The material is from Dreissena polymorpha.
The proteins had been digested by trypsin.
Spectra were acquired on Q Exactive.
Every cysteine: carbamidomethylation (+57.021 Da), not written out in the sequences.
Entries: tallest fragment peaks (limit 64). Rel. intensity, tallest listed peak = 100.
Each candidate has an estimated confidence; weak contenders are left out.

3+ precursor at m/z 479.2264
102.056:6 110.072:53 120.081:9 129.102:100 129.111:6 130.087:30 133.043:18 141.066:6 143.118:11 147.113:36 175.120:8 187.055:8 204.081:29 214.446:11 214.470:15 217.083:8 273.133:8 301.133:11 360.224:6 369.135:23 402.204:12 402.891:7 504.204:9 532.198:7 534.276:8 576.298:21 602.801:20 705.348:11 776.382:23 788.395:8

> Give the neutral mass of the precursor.
1434.657 Da, calculated as (m/z − 1.00728) × 3.

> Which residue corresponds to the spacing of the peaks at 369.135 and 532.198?
Subtraction gives 163.063, which matches the residue mass of tyrosine (Y) (163.063).

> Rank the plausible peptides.
CAHYKAESENVK - secure, 99%

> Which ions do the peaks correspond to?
{"102.056": "imm E", "110.072": "imm H", "129.102": "y1-18", "130.087": "y1-17", "133.043": "a1", "147.113": "y1", "204.081": "a2", "217.083": "ES internal", "360.224": "y3", "369.135": "b3", "402.204": "y10^3+", "504.204": "a4", "532.198": "b4", "534.276": "y9^2+", "576.298": "y5", "602.801": "y10^2+", "705.348": "y6", "776.382": "y7"}